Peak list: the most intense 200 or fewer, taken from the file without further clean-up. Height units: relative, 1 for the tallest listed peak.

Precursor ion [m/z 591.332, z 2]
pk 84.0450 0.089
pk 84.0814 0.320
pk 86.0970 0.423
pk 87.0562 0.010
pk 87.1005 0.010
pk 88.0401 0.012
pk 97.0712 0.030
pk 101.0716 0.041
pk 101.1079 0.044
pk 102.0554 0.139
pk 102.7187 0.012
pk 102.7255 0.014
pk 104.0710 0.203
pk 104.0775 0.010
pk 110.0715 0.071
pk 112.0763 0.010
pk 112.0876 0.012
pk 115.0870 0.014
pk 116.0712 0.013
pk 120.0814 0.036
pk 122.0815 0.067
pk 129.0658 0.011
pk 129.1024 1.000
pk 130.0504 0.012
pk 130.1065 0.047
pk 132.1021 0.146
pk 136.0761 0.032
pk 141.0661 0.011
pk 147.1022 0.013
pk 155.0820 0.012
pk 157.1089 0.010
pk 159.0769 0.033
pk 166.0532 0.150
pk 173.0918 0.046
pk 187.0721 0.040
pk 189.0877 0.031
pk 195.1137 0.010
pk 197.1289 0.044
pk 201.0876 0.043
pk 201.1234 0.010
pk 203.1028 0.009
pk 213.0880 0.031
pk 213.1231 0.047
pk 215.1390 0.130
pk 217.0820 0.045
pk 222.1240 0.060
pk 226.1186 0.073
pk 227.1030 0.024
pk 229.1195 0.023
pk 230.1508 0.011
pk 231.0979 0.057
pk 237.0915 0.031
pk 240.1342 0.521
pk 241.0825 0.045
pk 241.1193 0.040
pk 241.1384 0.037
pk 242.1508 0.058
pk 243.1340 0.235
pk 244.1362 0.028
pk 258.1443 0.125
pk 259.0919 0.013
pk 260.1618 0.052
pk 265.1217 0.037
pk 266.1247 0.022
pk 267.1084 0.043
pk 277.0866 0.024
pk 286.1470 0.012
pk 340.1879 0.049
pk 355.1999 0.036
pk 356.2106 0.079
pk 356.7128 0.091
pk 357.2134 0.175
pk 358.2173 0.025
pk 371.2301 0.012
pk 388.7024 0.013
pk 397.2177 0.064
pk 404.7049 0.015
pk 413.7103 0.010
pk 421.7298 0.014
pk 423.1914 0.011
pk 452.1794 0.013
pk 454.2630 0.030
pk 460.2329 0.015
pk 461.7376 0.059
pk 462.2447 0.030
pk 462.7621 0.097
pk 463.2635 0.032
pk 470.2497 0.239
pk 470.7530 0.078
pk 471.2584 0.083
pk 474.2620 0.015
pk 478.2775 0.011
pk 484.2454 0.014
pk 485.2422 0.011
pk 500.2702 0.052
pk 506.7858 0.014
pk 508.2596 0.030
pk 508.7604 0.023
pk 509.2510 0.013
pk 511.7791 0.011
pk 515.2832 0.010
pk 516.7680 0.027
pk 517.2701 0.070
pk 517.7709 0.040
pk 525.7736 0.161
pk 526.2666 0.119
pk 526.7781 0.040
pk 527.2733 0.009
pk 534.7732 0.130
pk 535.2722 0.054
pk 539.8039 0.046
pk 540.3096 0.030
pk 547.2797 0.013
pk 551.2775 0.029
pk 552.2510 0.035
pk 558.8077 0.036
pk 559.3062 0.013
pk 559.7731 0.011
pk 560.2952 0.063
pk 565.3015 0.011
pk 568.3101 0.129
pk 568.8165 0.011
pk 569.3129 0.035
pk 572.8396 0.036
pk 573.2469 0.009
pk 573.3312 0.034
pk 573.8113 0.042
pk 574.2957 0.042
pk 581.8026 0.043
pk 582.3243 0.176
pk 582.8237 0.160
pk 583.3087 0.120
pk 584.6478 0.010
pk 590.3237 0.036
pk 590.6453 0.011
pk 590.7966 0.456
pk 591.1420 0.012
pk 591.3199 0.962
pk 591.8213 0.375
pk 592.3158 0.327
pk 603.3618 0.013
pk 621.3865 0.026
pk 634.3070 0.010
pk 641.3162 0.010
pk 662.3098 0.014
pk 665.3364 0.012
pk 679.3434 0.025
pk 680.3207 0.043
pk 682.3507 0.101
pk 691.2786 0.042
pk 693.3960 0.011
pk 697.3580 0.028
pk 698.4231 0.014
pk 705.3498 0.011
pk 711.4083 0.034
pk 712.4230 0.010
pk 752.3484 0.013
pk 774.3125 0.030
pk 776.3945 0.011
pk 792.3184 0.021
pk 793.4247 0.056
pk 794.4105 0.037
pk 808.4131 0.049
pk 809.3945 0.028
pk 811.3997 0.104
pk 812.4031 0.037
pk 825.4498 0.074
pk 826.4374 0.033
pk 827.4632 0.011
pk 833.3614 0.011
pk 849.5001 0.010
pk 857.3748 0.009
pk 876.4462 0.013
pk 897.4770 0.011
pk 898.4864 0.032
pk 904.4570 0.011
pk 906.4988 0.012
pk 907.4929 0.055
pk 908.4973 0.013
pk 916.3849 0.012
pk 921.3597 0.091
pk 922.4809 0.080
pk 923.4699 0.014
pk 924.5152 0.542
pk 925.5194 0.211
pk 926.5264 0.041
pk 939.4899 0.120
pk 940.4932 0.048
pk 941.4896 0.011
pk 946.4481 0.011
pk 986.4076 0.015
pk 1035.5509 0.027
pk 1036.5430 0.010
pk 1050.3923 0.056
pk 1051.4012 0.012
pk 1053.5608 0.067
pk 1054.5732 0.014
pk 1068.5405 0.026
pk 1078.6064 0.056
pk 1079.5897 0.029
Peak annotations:
132.1021	y1
260.1618	y2
357.2134	y3
698.4231	y6
827.4632	y7
924.5152	y8
462.7621	y8^2
1053.5608	y9
258.1443	b2
355.1999	b3
484.2454	b4
711.4083	b6
356.2106	b6^2
825.4498	b7
525.7736	b9^2
242.1508	y2-H2O
243.1340	y2-NH3
340.1879	y3-NH3
906.4988	y8-H2O
907.4929	y8-NH3
1035.5509	y9-H2O
240.1342	b2-H2O
241.1193	b2-NH3
693.3960	b6-H2O
808.4131	b7-NH3
517.2701	b9-NH3^2
101.1079	a1
230.1508	a2
582.3243	precursor-H2O^2
471.2584	internal-EKVN
568.3101	internal-PEKVN
84.0450	imm. E-H2O
84.0814	imm. K-NH3
86.0970	imm. L/I
87.0562	imm. N
101.0716	imm. Q
102.0554	imm. E
87.1005	imm. L/I isotope
241.1384	b2-H2O isotope
244.1362	y2-NH3 isotope
358.2173	y3 isotope
463.2635	y8^2 isotope
517.7709	b9-NH3^2 isotope
569.3129	internal-PEKVN isotope
582.8237	precursor-H2O^2 isotope
908.4973	y8-NH3 isotope
925.5194	y8 isotope
926.5264	y8 2nd isotope
1054.5732	y9 isotope
Plausible peptides:
1. KEPEKVNPQI (strong, 95%)
PTMs: none | Calculated mass: 1180.6452 Da | Explained intensity: 37% | Protein: DNA (cytosine-5)-methyltransferase 1 (DNMT1, P26358) | Protein positions: 302-311 | Neutral mass: 1180.649 Da | Order not shown by the fragments: K5-V6
Apparently also in the isolation window: IEKEGVEHQL (2+), giving b3 371.2301, y3 397.2177, b4 500.2702, y4 526.2666, y6 682.3507, y7 811.3997, y8 939.4899, y9 1068.5405

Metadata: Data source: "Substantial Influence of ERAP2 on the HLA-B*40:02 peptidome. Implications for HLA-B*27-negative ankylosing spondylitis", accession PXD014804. Material from Homo sapiens was analysed. Sample details: strain: HMy2.C1R transfected with HLA-B*40:02; material: B lymphoblastoid cells; extract: HLA class I-bound peptides (W6/32 immunoaffinity, acid elution). A protease was not used on the sample before the peptides were measured. Fragmentation: HCD; instrument: Q Exactive.